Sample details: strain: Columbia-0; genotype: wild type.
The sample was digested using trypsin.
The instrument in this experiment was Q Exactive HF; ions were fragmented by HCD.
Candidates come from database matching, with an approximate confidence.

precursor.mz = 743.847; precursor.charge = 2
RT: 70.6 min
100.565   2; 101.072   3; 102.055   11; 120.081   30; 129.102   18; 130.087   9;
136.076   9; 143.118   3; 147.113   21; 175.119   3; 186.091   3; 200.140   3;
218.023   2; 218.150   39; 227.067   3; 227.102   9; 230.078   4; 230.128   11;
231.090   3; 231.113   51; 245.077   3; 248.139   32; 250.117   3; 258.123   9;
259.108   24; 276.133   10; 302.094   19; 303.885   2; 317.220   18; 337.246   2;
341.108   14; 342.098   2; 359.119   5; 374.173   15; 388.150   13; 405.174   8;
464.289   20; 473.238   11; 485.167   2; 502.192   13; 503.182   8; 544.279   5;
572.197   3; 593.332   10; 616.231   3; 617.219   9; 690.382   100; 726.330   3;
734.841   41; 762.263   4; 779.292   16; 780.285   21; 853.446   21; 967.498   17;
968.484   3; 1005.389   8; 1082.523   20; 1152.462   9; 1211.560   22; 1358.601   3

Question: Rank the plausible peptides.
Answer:
1) QFEDNYPEFVAK (99%)

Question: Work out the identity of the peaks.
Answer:
ion	m/z
a1	101.072
Imm-E	102.055
Imm-F	120.081
y1-H2O	129.102
y1-NH3	130.087
Imm-Y	136.076
y1	147.113
y2-H2O	200.140
y2	218.150
internal-ED-H2O	227.067
internal-PE	227.102
internal-DN	230.078
internal-ED	245.077
a2	248.139
b2-H2O	258.123
b2-NH3	259.108
b2	276.133
y3	317.220
internal-EDN-H2O	341.108
internal-EDN	359.119
internal-PEF	374.173
b3-NH3	388.150
b3	405.174
y4	464.289
internal-PEFV	473.238
b4-H2O	502.192
b4-NH3	503.182
internal-PEFVA	544.279
y5	593.332
b5-H2O	616.231
b5-NH3	617.219
y6	690.382
precursor-H2O 2+	734.841
b6-H2O	779.292
b6-NH3	780.285
y7	853.446
y8	967.498
b8-H2O	1005.389
y9	1082.523
b9-H2O	1152.462
y10	1211.560
y11	1358.601

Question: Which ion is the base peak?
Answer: The peak at m/z 690.382 is the ion y6, which here means the last 6 residues (PEFVAK), charge 1+.

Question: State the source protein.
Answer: Patellin-2 (PATL2, Q56ZI2), residues 502 to 513; number of other genes with the same peptide: 4.

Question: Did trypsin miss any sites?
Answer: No site was missed.

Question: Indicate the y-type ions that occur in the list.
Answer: y1, y2, y3, y4, y5, y6, y7, y8, y9, y10 and y11.